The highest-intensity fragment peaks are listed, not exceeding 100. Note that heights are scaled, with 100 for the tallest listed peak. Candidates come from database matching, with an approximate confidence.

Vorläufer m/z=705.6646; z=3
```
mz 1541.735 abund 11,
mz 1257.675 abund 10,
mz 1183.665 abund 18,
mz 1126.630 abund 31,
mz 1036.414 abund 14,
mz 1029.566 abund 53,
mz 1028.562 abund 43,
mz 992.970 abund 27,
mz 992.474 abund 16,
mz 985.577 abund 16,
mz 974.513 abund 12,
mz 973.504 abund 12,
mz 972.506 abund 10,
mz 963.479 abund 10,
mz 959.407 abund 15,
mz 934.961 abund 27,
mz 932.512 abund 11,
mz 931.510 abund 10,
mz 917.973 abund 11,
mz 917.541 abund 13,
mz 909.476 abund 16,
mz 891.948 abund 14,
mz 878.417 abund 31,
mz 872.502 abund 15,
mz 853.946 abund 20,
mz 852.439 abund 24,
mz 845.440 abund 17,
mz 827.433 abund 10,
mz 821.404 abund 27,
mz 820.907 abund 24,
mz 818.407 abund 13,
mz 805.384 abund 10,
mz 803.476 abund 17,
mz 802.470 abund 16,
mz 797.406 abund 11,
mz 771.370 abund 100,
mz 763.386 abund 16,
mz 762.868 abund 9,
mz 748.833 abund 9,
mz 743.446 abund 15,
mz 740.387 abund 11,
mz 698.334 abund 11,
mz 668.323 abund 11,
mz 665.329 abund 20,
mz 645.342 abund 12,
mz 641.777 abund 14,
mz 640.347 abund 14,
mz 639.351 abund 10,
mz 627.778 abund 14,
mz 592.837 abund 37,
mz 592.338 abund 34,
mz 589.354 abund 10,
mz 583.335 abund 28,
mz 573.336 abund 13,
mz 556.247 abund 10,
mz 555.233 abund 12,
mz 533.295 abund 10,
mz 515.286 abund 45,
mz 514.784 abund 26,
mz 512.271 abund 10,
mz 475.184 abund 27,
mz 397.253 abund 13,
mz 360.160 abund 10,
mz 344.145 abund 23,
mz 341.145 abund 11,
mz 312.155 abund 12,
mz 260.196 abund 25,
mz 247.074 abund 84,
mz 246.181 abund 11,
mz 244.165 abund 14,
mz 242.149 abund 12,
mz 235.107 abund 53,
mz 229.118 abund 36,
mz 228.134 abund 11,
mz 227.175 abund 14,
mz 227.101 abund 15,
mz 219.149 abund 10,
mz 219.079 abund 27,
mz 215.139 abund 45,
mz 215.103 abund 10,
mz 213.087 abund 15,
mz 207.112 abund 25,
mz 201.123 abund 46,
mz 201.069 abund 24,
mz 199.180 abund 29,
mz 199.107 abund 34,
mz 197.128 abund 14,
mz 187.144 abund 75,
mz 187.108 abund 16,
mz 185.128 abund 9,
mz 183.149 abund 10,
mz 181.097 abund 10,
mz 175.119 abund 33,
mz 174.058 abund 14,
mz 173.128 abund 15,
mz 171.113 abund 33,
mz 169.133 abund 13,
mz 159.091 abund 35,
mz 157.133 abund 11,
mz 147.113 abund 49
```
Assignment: MDIDVPDVEVQGPDWHLK plus a sodium ion in place of a proton (+21.982 Da), site not determined - high
From protein: Neuroblast differentiation-associated protein AHNAK (AHNAK, Q09666)
Precursor neutral mass: 2113.972 Da
Labelled peaks:
y13++: 771.370
b2: 247.074
y1: 147.113
W immonium: 159.091
y15++: 878.417
y4: 583.335
y17++ M+1: 992.970
a2: 219.079
b4: 475.184
y14++ M+1: 821.404
y16++: 934.961
y2: 260.196
y7: 852.439
y14++: 820.907
int(DID): 344.145
y11++: 665.329
y17++: 992.474
b9: 1036.414
y3: 397.253
int(DVP): 312.155
y13: 1541.735
b3: 360.160
b5-H2O: 556.247

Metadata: The study's record names Homo sapiens and Mus musculus. Cleavage enzyme: trypsin. Mass spectrometer used: Q Exactive.